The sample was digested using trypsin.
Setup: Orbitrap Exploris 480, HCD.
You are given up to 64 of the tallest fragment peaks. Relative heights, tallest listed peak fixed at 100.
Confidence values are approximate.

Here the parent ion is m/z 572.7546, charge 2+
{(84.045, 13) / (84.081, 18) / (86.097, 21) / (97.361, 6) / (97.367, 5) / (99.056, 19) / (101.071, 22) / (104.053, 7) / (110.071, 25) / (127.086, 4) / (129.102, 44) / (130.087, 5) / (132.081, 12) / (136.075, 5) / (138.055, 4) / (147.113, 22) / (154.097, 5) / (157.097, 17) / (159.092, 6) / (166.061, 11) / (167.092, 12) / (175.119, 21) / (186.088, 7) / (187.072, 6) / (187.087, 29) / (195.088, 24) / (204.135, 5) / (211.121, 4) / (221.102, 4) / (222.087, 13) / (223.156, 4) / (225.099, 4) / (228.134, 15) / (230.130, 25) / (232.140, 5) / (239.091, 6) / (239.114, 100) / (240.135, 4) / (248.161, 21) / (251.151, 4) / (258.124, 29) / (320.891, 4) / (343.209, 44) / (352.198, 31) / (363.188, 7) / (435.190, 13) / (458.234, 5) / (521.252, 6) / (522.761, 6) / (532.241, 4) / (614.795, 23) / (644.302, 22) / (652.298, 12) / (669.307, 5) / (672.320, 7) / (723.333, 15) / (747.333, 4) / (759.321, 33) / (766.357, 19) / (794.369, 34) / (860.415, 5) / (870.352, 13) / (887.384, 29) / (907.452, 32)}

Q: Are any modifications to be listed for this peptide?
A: None to report.

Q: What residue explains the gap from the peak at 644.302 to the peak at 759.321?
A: Spacing 115.019 -> aspartate (D), residue mass 115.027.

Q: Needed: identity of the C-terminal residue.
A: Arginine [R].

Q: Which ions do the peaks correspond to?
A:
84.045 → imm(E-H2O)
101.071 → imm(Q)
159.092 → imm(W)
175.119 → y1
230.130 → a2
258.124 → b2
343.209 → y3
435.190 → y8-H2O 2+
458.234 → y4
644.302 → y6
759.321 → y7
870.352 → y8-NH3
887.384 → y8

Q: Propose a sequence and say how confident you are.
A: AWQDGEDPAR - 0.99